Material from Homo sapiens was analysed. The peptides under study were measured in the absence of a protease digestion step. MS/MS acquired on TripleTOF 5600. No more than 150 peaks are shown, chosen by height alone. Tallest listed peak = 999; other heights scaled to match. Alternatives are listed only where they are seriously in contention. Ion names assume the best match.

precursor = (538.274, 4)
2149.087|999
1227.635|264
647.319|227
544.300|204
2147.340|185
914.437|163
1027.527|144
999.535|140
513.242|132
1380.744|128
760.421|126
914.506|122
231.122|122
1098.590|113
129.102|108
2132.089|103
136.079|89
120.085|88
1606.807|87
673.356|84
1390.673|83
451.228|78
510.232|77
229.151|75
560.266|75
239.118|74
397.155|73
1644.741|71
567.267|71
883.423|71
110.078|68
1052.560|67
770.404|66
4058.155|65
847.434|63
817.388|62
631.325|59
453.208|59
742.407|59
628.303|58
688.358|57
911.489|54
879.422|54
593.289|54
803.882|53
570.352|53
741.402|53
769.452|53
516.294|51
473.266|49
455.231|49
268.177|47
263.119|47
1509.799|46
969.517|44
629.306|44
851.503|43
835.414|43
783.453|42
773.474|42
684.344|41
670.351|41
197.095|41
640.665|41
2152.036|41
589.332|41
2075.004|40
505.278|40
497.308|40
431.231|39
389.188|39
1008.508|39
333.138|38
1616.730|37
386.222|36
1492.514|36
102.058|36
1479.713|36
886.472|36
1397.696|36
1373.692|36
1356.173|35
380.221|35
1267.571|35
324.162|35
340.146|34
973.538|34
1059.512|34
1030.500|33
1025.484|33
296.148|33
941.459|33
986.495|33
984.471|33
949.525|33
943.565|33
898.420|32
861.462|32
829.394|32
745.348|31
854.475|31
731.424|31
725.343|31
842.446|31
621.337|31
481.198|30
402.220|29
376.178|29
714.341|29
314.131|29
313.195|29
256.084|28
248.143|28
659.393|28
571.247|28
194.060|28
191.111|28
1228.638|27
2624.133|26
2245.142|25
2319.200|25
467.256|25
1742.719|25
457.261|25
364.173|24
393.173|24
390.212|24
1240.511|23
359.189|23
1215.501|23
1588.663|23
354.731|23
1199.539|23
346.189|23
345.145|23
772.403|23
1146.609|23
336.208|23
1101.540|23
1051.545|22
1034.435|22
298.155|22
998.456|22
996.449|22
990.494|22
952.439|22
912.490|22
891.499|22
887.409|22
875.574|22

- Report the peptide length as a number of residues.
  Residues: 19.

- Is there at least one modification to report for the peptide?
  No.

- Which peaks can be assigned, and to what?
  239.118 [y2-H2O+] | 268.177 [b2-NH3+] | 324.162 [y5++] | 473.266 [b4+] | 544.300 [b5+] | 647.319 [y5+] | 742.407 [a7+] | 770.404 [b7+] | 803.882 [y14++] | 883.423 [b16++] | 914.437 [b9+] | 999.535 [a10+] | 1027.527 [b10+] | 1098.590 [b11+] | 1227.635 [b12+] | 1228.638 [b12+ M+1] | 1390.673 [b13+]

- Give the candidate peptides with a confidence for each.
  RKMGAPESGLAEYLFDKHT (0.99)

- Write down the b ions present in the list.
  b4, b5, b7, b9, b10, b11, b12, b13 and b16.

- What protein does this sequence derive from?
  Ferritin heavy chain (FTH1, P02794), residues 157 to 175.

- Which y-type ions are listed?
  y5 and y14.

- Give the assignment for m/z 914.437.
  The ion b9+ gives the peak at m/z 914.437; it corresponds to the first 9 residues (RKMGAPESG), charge 1+.